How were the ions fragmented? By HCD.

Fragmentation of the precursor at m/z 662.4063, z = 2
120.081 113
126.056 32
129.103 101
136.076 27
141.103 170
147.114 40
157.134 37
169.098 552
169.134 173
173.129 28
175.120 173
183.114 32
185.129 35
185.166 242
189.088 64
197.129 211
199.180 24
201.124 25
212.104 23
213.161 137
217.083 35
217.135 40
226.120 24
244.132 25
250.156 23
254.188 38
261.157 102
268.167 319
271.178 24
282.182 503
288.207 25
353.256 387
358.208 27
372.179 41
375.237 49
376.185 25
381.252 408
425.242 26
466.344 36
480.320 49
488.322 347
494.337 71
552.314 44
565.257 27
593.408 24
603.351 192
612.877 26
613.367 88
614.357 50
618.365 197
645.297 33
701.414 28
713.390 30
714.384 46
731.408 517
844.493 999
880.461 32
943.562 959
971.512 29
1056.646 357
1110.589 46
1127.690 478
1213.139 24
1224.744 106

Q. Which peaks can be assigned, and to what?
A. 175.120 (y1 +R) | 288.207 (y2 +L) | 375.237 (y3 +S) | 488.322 (y4 +L) | 603.351 (y5 +D) | 731.408 (y6 +Q) | 844.493 (y7 +L) | 943.562 (y8 +V) | 1056.646 (y9 +I) | 1127.690 (y10 +A) | 1224.744 (y11 +P) | 612.877 (y11 2+) | 197.129 (b2 +VP) | 268.167 (b3 +A) | 381.252 (b4 +I) | 480.320 (b5 +V) | 593.408 (b6 +L) | 271.178 (y2-NH3) | 358.208 (y3-NH3) | 713.390 (y6-H2O) | 714.384 (y6-NH3) | 250.156 (b3-H2O) | 169.134 (a2) | 353.256 (a4) | 141.103 (internal-PA-CO) | 157.134 (internal-AI-CO) | 169.098 (internal-PA) | 173.129 (internal-LS-CO) | 183.114 (internal-LS-H2O) | 185.129 (internal-AI) | 185.166 (internal-IV-CO) | 201.124 (internal-LS) | 213.161 (internal-IV) | 282.182 (internal-PAI) | 494.337 (internal-PAIVL)

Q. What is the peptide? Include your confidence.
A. VPAIVLQDLSLR
Reliability: 99%

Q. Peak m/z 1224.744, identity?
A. m/z 1224.744, ion y11, the last 11 residues (PAIVLQDLSLR), charge 1+.

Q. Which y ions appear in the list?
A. y1, y2, y3, y4, y5, y6, y7, y8, y9, y10 and y11.

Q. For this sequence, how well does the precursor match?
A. The calculated m/z is 662.4034, so the error is +4.4 ppm.